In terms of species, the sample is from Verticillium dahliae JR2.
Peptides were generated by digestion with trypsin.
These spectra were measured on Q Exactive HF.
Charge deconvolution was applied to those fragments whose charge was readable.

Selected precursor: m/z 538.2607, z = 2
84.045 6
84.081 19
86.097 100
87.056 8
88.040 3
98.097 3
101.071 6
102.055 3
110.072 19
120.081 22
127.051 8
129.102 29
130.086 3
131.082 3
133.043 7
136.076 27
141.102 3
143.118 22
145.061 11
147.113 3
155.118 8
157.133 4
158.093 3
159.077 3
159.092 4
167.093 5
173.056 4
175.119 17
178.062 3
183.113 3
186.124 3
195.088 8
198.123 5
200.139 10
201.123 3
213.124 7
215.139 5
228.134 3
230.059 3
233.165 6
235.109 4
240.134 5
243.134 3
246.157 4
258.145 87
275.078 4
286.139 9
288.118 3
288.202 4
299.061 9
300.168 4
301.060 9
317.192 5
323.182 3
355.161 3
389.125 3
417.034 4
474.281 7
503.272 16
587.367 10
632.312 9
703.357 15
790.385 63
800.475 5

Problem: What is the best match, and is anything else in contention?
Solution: [Carbamidomethyl]-DLSAEWAAR (0.85)

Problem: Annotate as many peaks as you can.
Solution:
175.119 → y1
246.157 → y2
317.192 → y3
503.272 → y4
632.312 → y5
703.357 → y6
790.385 → y7
173.056 → b1
286.139 → b2
158.093 → y1-NH3
300.168 → y3-NH3
355.161 → b3-H2O
145.061 → a1
258.145 → a2
131.082 → internal SA-CO
159.077 → internal SA
183.113 → internal LS-H2O
201.123 → internal LS
288.118 → internal SAE
84.045 → imm E-H2O
86.097 → imm L/I
88.040 → imm D
102.055 → imm E
159.092 → imm W

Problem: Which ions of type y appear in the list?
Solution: y1, y2, y3, y4, y5, y6 and y7.

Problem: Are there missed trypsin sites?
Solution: The peptide contains none.

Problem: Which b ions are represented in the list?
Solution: b1 and b2.

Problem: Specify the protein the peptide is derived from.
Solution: Citrate synthase (BJF96_g5019, A0A2J8E507), residues 142 to 150.